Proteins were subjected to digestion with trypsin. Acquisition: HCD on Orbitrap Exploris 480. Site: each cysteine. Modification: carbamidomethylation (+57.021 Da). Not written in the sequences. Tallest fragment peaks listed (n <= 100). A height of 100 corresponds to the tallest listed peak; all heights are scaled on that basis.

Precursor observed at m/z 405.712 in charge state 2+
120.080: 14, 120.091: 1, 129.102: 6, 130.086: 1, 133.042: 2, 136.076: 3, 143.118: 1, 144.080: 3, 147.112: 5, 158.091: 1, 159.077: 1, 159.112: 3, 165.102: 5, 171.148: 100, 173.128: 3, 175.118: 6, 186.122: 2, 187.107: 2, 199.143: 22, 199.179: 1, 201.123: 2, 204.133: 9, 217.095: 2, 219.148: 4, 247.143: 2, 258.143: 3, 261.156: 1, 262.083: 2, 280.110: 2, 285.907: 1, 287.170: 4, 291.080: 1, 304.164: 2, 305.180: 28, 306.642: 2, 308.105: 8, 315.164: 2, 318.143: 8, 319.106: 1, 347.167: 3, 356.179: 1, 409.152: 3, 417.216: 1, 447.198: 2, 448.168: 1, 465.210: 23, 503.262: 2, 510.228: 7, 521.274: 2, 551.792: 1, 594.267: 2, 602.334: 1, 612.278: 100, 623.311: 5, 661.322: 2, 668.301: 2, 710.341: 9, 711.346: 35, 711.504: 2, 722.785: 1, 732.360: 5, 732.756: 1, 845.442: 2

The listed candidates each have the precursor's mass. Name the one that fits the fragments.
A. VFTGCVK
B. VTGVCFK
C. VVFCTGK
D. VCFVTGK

Option C. For the b and y ions, the match counts are 4 for A, 5 for B, 9 for C and 5 for D.

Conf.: almost certain
Matched peaks: immonium F (120.080) | y1-H2O (129.102) | y1-NH3 (130.086) | immonium C(cam) (133.042) | y1 (147.112) | int. TG (159.077) | a2 (171.148) | y2-H2O (186.122) | y2-NH3 (187.107) | b2 (199.143) | y2 (204.133) | int. VF-CO (219.148) | int. VF (247.143) | int. CT (262.083) | int. FC-CO (280.110) | y3-H2O (287.170) | y3 (305.180) | y5^2 (306.642) | int. FC (308.105) | int. CTG (319.106) | y6^2 (356.179) | int. FCT (409.152) | y4-H2O (447.198) | y4 (465.210) | y5-H2O (594.267) | y5 (612.278) | y6 (711.346)